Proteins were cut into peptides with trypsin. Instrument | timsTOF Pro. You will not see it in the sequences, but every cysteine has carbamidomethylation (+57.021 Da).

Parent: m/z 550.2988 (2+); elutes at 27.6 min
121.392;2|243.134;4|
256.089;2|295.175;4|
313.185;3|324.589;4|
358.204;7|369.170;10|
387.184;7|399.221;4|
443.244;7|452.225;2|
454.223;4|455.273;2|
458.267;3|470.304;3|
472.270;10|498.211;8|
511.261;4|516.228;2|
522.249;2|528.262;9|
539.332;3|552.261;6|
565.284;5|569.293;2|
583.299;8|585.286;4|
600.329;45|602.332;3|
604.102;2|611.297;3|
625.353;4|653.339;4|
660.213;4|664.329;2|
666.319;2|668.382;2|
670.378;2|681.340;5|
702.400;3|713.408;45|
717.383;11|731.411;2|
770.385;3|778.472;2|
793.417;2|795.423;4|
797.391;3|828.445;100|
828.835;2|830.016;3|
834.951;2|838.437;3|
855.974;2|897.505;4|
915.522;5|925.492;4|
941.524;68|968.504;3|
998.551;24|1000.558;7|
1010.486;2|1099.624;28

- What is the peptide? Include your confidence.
  TGLDLEINPK, probability 0.99

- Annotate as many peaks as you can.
  LE internal: 243.134
y3: 358.204
b4-H2O: 369.170
b4: 387.184
GLDL internal: 399.221
EINP internal: 454.223
y5-NH3: 583.299
y5: 600.329
b6-H2O: 611.297
y6: 713.408
y7: 828.445
b8-H2O: 838.437
y8: 941.524
y9: 998.551

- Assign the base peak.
  m/z 828.445 corresponds to y7, i.e. the last 7 residues (DLEINPK), charge 1+.

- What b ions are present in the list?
  b4.

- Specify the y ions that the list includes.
  y3, y5, y6, y7, y8 and y9.